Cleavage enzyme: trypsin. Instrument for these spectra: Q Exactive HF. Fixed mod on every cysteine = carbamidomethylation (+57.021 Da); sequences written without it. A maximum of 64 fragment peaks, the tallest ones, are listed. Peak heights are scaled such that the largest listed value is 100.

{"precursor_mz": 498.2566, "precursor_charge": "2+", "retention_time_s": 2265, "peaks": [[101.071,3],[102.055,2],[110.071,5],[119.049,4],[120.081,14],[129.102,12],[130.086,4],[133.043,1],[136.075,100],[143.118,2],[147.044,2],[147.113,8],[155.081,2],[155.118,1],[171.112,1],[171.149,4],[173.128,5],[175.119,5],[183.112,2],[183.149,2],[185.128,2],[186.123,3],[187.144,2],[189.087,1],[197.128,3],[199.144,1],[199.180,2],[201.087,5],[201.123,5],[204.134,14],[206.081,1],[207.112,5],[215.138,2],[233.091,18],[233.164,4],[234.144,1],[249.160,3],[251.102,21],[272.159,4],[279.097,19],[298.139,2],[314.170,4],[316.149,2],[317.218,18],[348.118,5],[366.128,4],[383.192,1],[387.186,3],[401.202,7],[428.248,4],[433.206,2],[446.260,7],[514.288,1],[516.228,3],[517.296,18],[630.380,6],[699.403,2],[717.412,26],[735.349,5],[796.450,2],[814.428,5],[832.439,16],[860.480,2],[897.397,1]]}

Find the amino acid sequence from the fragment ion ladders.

Charge 2+ and m/z 498.2566 put the neutral mass of the precursor at 994.499 Da.

Take water plus a proton (19.018) as the start and read the y series from the C-terminus:
y1 147.113: +128.095 = K
y2 204.134: +57.021 = G
y3 317.218: +113.084 = L/I
y4 446.260: +129.042 = E
y5 517.296: +71.036 = A
y6 630.380: +113.084 = L/I
y7 717.412: +87.032 = S
y8 832.439: +115.027 = D
Subtracting the last y ion from MH+: 163.07 = Y

Here is the b series, read from the N-terminus and starting from a proton (1.007):
b2 279.097: +278.090 = a mass that would fit D + Y, or F + M, or M + M(+15.99)
b3 366.128: +87.031 = S

We match the spectrum to YDSLAELGK, calculated mass 994.497 Da. The ladders do not distinguish L from I.

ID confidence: 99%
Interpreted peaks:
* 102.055 = imm(E)
* 129.102 = y1-H2O
* 130.086 = y1-NH3
* 136.075 = imm(Y)
* 143.118 = int LG-CO
* 147.113 = y1
* 171.112 = int LG
* 173.128 = int SL-CO
* 183.112 = int SL-H2O
* 185.128 = int LA
* 186.123 = y2-H2O
* 201.087 = int AE
* 201.123 = int SL
* 204.134 = y2
* 251.102 = a2
* 272.159 = int SLA
* 279.097 = b2
* 298.139 = int DSL-H2O
* 314.170 = int LAE
* 316.149 = int DSL
* 317.218 = y3
* 348.118 = b3-H2O
* 366.128 = b3
* 387.186 = int DSLA
* 401.202 = int SLAE
* 428.248 = y4-H2O
* 446.260 = y4
* 517.296 = y5
* 630.380 = y6
* 699.403 = y7-H2O
* 717.412 = y7
* 814.428 = y8-H2O
* 832.439 = y8